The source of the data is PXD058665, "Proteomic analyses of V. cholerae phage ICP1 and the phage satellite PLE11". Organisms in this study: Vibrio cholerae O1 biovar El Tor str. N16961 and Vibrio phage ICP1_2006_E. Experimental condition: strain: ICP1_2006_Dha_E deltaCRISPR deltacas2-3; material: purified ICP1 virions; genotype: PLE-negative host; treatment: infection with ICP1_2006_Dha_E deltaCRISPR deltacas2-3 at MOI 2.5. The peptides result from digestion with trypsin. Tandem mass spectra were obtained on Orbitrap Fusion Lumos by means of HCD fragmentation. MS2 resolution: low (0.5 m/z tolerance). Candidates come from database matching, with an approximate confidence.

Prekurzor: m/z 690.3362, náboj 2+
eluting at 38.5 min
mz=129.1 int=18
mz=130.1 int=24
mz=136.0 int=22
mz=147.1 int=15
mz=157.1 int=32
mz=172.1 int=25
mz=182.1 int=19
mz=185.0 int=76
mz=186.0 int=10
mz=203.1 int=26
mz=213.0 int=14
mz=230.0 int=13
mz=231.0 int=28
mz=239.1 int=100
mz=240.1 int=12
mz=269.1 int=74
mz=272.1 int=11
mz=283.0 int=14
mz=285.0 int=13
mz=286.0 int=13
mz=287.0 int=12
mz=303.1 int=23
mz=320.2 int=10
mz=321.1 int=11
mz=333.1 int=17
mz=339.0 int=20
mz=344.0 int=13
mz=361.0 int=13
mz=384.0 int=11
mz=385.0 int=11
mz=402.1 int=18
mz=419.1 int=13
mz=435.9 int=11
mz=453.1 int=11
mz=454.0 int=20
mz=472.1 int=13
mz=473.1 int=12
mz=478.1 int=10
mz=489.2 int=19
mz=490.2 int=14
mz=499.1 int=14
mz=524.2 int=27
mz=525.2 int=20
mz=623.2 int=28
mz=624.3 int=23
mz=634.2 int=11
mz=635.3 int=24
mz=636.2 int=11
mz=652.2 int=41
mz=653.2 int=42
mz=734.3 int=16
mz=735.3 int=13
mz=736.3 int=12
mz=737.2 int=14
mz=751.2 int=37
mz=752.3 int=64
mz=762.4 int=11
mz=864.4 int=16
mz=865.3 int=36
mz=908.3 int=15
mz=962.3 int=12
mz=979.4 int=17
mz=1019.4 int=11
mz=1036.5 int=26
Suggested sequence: DDNGNLVYRGEK [confident]
Monoisotopic mass: 1378.6477 Da; Share of listed intensity explained: 26%; Bonds covered: 8 of 11; Source protein: Uncharacterized protein ORF125 (ORF125, F1D1E8); Protein positions: 177-188; Order taken from the database: N3-G4, G10-E11
Fragment assignments: 129.1 [y1-18], 136.0 [imm(Y)], 147.1 [y1], 203.1 [a2], 213.0 [b2-18], 231.0 [b2], 333.1 [y3], 384.0 [b4-18], 402.1 [b4], 472.1 [y4-17], 489.2 [y4], 499.1 [b5-17], 635.3 [y5-17], 636.2 [y5-17 iso1], 652.2 [y5], 734.3 [y6-17], 751.2 [y6], 864.4 [y7]